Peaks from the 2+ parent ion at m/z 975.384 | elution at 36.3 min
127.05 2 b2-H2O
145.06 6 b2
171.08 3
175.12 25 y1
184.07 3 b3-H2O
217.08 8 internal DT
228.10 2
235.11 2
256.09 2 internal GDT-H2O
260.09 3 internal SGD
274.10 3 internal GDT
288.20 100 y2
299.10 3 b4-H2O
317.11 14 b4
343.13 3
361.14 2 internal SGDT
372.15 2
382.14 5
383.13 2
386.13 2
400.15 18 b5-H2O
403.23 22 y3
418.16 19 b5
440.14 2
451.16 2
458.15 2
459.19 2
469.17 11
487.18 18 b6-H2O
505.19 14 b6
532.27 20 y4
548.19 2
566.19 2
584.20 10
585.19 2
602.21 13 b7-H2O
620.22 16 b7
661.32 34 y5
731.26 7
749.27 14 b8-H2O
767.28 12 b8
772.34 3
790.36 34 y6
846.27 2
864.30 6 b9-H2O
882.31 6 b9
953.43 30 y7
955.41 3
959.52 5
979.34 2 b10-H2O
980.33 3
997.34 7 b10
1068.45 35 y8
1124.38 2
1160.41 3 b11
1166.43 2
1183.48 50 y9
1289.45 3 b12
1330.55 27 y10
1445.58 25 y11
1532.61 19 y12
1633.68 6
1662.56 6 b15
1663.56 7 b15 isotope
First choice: GSGDTSN[Deamidated]FDDYEEEDIR
P(correct): 0.99
Calculated mass: 1948.7446 Da; Share of listed intensity explained: 88%; Bond coverage: 14 of 16; Source protein: cAMP-dependent protein kinase catalytic subunit beta (PRKACB, P22694); Position in protein: 321-337; Protein's organism: Homo sapiens; Order not fixed by the main ion series: G1-S2, G3-D4

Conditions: Organism: Homo sapiens. The peptides result from digestion with trypsin. Acquired with HCD fragmentation.